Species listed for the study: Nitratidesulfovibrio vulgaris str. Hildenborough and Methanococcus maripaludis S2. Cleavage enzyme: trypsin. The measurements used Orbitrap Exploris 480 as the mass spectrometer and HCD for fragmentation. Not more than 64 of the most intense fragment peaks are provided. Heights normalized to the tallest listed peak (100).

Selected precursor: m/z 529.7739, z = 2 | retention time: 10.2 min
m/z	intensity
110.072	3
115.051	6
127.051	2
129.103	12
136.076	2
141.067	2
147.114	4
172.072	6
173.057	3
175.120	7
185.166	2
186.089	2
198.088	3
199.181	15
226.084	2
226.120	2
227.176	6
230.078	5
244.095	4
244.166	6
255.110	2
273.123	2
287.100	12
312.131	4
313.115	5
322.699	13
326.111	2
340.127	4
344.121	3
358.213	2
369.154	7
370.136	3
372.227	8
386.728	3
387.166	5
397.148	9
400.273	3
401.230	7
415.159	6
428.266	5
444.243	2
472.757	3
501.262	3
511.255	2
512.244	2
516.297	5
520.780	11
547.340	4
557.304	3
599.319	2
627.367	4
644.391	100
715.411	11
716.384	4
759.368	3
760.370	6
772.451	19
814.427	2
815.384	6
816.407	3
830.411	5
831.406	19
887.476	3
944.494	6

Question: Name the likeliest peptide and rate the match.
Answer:
1. GGGDGAPFRPK (99%)

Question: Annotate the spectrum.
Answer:
644.39  y(5)
772.45  y(7)
322.70  y(5)++
129.10  y(1)-H2O
287.10  b(4)
397.15  b(6)-H2O
401.23  internal PFR
415.16  b(6)
115.05  b(2)
172.07  b(3)
815.38  b(9)
944.49  y(9)
244.17  y(2)
387.17  a(6)
230.08  internal GGD
147.11  y(1)
244.10  internal DGA
627.37  y(5)-NH3
547.34  y(4)
501.26  y(10)++
386.73  y(7)++
887.48  y(8)
472.76  y(9)++
173.06  internal GD
344.12  b(5)
444.24  y(8)++
226.12  internal GAP
326.11  b(5)-H2O

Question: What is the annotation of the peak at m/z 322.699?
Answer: The identity of the m/z 322.699 peak is y(5)++: the last 5 residues (PFRPK), charge 2+.

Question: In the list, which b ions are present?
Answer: b2, b3, b4, b5, b6 and b9.

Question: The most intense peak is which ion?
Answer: The ion observed at m/z 644.391 is y(5). It represents the last 5 residues (PFRPK), charge 1+.